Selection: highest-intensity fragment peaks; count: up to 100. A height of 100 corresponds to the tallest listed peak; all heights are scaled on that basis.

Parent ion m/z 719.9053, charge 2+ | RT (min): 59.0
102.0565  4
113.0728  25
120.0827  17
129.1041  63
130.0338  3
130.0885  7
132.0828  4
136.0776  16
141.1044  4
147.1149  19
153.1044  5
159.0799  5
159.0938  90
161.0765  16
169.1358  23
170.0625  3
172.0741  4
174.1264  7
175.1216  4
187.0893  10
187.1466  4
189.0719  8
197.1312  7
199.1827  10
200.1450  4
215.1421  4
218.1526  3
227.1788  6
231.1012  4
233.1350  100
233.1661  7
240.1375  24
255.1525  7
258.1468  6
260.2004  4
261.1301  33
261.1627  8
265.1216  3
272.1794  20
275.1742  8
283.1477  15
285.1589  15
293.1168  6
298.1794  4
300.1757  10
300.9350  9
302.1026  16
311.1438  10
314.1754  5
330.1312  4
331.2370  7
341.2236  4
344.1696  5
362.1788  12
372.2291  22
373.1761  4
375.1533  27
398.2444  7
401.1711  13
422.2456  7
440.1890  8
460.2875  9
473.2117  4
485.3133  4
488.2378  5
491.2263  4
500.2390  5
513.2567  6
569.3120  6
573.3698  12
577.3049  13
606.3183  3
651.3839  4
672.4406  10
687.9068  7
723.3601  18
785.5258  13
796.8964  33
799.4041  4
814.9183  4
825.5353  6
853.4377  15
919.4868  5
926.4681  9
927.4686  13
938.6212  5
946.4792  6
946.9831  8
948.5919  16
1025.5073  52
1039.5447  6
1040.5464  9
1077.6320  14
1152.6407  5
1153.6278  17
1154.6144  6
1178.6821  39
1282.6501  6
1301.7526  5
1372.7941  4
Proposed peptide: M(ox)ITEYLVLEAIK 99%
Error: +11.9 ppm
Bonds covered: 10 of 11
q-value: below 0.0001
Precursor neutral mass: 1437.796 Da
Fragment matches: 102.0565 (E immonium) | 129.1041 (y1-H2O) | 130.0885 (y1-NH3) | 136.0776 (Y immonium) | 147.1149 (y1) | 197.1312 (b2-CH4SO) | 233.1350 (a2) | 260.2004 (y2) | 261.1301 (b2) | 298.1794 (b3-CH4SO) | 314.1754 (int(LEA)) | 331.2370 (y3) | 344.1696 (b3-H2O) | 362.1788 (b3) | 460.2875 (y4) | 473.2117 (b4-H2O) | 491.2263 (b4) | 573.3698 (y5) | 672.4406 (y6) | 687.9068 (precursor-CH4SO^2+) | 785.5258 (y7) | 948.5919 (y8) | 1077.6320 (y9) | 1178.6821 (y10)
Probably co-isolated: DADVVIGAVLIPGAK, 2+, precursor 719.43. Ions: 218.1526 (y2) | 275.1742 (y3) | 302.1026 (b3) | 372.2291 (y4) | 401.1711 (b4) | 485.3133 (y5) | 500.2390 (b5) | 825.5353 (y9) | 938.6212 (y10)

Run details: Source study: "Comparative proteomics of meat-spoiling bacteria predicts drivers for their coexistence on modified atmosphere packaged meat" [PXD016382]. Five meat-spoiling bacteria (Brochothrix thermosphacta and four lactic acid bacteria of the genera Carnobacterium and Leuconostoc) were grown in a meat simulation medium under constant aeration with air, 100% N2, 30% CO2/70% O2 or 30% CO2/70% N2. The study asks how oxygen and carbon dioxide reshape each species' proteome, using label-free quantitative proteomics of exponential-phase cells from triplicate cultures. Proteins were subjected to digestion with trypsin. The spectra come from Q Exactive HF-X, and fragmentation was by HCD.